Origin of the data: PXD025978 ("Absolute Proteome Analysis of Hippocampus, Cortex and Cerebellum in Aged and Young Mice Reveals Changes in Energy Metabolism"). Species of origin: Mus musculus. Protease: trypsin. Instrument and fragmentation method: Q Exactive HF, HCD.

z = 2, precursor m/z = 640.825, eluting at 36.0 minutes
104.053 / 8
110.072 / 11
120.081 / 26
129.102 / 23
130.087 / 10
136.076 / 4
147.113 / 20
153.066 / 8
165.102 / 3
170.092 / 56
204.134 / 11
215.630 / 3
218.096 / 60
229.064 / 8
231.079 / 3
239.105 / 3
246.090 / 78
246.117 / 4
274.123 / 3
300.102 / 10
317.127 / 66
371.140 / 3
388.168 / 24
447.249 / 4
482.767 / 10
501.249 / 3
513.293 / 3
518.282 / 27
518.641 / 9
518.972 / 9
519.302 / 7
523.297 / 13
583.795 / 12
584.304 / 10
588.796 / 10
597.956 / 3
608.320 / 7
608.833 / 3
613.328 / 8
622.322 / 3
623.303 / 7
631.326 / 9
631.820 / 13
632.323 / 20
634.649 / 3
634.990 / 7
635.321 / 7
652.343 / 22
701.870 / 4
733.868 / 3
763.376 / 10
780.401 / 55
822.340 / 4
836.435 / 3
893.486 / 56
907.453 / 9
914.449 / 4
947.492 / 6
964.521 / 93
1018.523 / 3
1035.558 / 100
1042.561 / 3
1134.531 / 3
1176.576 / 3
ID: NMAALQERYGK (confidence 99%)
Modified residues: none
Formula: C54H89N17O17S
Theoretical neutral mass: 1279.6343 Da
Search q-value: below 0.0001
Protein: GRIP1-associated protein 1 (Gripap1, Q8VD04)
Residues: 146-156
Species: Mus musculus
Observed mass: 1279.635 Da
Order taken from the database: none
Annotation: 104.053 immonium M; 129.102 y1-H2O; 130.087 y1-NH3; 136.076 immonium Y; 147.113 y1; 204.134 y2; 218.096 a2; 229.064 b2-NH3; 246.090 b2; 274.123 internal-MAA; 300.102 b3-NH3; 317.127 b3; 371.140 b4-NH3; 388.168 b4; 447.249 y7++; 482.767 y8++; 501.249 b5; 518.282 y9++; 523.297 y4; 583.795 y10++; 631.820 precursor-H2O++; 632.323 precursor-H2O++ isotope; 635.321 y5-NH3; 652.343 y5; 763.376 y6-NH3; 780.401 y6; 893.486 y7; 914.449 b8; 947.492 y8-NH3; 964.521 y8; 1018.523 y9-NH3; 1035.558 y9; 1134.531 b10